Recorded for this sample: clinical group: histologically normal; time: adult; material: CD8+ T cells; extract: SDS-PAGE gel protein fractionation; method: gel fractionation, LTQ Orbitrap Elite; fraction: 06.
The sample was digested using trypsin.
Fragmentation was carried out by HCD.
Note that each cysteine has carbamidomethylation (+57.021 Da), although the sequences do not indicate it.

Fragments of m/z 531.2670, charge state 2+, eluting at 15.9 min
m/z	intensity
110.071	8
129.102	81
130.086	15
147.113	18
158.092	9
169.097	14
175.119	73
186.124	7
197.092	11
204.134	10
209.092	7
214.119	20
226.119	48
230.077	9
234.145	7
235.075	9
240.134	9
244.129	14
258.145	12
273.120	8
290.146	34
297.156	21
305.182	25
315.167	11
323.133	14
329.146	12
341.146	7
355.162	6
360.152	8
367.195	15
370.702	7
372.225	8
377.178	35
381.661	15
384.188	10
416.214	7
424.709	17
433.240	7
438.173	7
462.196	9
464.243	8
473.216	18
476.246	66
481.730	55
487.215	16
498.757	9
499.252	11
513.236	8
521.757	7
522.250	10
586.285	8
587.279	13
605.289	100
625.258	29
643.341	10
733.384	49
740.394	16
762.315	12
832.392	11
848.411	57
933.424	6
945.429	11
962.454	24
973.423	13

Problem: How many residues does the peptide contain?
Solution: It has 9 residues.

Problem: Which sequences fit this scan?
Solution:
- VNDKEVSDR 99%

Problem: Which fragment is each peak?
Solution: 175.12: y1, 290.15: y2, 377.18: y3, 476.25: y4, 605.29: y5, 733.38: y6, 367.20: y6++, 848.41: y7, 424.71: y7++, 962.45: y8, 481.73: y8++, 214.12: b2, 329.15: b3, 586.29: b5, 158.09: y1-NH3, 273.12: y2-NH3, 360.15: y3-NH3, 587.28: y5-H2O, 945.43: y8-NH3, 473.22: y8-NH3++, 197.09: b2-NH3, 186.12: a2, 230.08: ND internal, 240.13: KE-H2O internal, 244.13: DK internal, 258.15: KE internal, 487.22: NDKE internal